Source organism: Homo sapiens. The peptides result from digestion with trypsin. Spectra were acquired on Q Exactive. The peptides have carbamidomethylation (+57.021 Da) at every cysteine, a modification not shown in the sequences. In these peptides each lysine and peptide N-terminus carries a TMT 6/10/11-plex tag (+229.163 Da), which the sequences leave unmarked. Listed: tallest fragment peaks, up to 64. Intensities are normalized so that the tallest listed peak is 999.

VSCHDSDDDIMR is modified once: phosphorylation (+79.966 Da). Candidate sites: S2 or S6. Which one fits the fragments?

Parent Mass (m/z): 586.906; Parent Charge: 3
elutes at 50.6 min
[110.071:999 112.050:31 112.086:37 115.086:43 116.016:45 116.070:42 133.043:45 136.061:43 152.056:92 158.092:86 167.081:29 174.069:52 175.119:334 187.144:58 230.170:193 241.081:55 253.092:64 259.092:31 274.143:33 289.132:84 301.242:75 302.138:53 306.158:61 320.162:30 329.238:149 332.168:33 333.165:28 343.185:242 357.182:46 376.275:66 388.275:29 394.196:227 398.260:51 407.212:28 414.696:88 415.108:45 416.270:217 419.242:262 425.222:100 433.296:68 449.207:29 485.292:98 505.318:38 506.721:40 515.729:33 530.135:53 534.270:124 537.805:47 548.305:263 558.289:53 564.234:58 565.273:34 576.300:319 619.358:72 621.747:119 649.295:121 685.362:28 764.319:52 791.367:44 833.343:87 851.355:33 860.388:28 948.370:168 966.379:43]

Assigned site S6: VSCHDS(ph)DDDIMR. The ions b5++ at 414.696, b2 at 416.270 and b3 at 576.300 fit S6 and not S2.

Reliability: confident, 99%
Identified fragments: 110.07 imm. H, 175.12 y1, 576.30 b3, 548.31 a3, 419.24 y3, 416.27 b2, 230.17 tag ion, 948.37 y8-H3PO4, 329.24 b1, 534.27 y4, 649.30 y5, 621.75 b9-H3PO4++, 414.70 b5++, 833.34 y7-H3PO4, 158.09 y1-NH3, 289.13 y2-NH3, 301.24 a1, 253.09 internal HD, 306.16 y2, 564.23 b8-H3PO4++, 558.29 b3-H2O, 764.32 y6, 398.26 b2-H2O, 357.18 b4++, 133.04 imm. C(cam), 506.72 b7-H3PO4++, 112.09 imm. R-NH3, 388.28 a2, 449.21 b6-H3PO4++